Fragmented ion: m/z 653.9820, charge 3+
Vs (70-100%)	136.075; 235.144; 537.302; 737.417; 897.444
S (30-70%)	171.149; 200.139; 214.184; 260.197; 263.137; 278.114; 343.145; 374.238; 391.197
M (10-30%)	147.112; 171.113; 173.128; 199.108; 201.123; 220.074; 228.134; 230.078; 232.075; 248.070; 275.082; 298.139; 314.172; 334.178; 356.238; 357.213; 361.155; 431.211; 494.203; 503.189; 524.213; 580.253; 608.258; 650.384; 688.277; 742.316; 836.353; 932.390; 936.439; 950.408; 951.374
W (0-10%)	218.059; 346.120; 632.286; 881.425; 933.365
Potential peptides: {"YVAC(+57.02)GGLDNIC(+57.02)SIYNLK": "99%"}
Measured neutral mass: 1958.924 Da | Peptide ends: one end was not made by the enzyme
Matched peaks:
897.444,y_7
235.144,a_2
136.075,Imm-Y
537.302,y_4
737.417,y_6
263.137,b_2
278.114,int(YN)
343.145,int(IC(+57.02)S-H2O)
391.197,int(IYN)
374.238,y_3
200.139,int(NI-CO)
260.197,y_2
275.082,int(C(+57.02)GG)
232.075,int(AC(+57.02))
650.384,y_5
147.112,y_1
836.353,b_8
950.408,b_9
361.155,int(IC(+57.02)S)
230.078,int(DN)
608.258,b_6
201.123,int(SI)
357.213,y_3-NH3
228.134,int(NI)
503.189,int(DNIC(+57.02))
494.203,b_4
248.070,int(C(+57.02)S)
220.074,int(C(+57.02)S-CO)
932.390,b_9-H2O
580.253,a_6
173.128,int(SI-CO)
171.113,int(VA)
524.213,int(C(+57.02)SIY)
334.178,b_3
218.059,int(C(+57.02)G)
933.365,b_9-NH3

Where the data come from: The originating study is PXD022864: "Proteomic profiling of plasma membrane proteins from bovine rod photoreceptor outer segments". Species listed for the study: Bos taurus and Mus musculus. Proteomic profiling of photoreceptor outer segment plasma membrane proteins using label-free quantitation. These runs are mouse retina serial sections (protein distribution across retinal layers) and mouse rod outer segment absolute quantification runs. Sample conditions: material: retina serial section; section number: 2. Digestion enzyme: trypsin. Acquired on Q Exactive HF with HCD.